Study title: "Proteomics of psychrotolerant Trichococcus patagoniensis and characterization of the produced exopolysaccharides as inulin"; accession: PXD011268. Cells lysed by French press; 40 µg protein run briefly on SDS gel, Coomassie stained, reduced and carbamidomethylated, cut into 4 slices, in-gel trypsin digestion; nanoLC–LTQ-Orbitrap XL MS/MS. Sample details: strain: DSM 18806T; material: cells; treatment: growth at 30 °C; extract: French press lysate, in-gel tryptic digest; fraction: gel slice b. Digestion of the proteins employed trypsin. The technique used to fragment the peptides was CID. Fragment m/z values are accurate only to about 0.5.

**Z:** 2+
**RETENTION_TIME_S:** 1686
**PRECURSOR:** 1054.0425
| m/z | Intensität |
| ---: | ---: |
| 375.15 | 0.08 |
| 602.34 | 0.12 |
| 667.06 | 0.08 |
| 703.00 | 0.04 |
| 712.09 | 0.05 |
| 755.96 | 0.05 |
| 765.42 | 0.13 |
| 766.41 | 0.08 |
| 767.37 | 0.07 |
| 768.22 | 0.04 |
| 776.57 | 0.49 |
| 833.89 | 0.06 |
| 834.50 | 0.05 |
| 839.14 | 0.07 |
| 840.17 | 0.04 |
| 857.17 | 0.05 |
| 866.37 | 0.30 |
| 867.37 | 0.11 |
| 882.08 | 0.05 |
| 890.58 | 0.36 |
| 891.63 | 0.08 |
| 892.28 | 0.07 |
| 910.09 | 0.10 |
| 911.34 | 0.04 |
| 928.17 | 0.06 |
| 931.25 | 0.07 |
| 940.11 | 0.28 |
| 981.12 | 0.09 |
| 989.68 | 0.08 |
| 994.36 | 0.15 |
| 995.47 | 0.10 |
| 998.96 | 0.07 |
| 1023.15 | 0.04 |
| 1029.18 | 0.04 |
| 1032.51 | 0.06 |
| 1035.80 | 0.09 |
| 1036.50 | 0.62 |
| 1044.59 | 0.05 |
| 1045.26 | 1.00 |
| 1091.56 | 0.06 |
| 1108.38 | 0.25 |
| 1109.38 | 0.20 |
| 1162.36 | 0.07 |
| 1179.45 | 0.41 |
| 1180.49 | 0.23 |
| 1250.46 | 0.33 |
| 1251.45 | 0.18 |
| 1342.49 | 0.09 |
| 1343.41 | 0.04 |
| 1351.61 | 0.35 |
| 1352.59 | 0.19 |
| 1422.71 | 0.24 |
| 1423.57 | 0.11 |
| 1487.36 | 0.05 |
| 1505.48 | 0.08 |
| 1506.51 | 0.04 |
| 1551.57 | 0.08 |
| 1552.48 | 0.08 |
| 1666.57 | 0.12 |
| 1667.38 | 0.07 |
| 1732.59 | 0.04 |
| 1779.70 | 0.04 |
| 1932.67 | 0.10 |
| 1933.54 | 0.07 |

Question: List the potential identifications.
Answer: EVVLDEATAANKTYGAVAER
Confidence: very strong, 99%

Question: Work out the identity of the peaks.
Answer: 375.15 y3; 602.34 y6; 765.42 y7; 866.37 y8; 994.36 y9; 1108.38 y10; 1179.45 y11; 1250.46 y12; 1351.61 y13; 1422.71 y14; 1551.57 y15; 776.57 y15^2; 1666.57 y16; 833.89 y16^2; 1779.70 y17; 890.58 y17^2; 940.11 y18^2; 989.68 y19^2; 857.17 b8; 928.17 b9; 1342.49 b13; 1505.48 b14; 1732.59 b17; 1932.67 b19; 1091.56 y10-NH3; 1162.36 y11-NH3; 667.06 b6-H2O; 839.14 b8-H2O; 910.09 b9-H2O; 1045.26 p-H2O^2; 766.41 y7 M+1; 840.17 b8-H2O M+1; 867.37 y8 M+1; 995.47 y9 M+1; 1109.38 y10 M+1; 1180.49 y11 M+1; 1251.45 y12 M+1; 1343.41 b13 M+1; 1352.59 y13 M+1; 1423.57 y14 M+1; 1506.51 b14 M+1; 1552.48 y15 M+1; 1667.38 y16 M+1; 1933.54 b19 M+1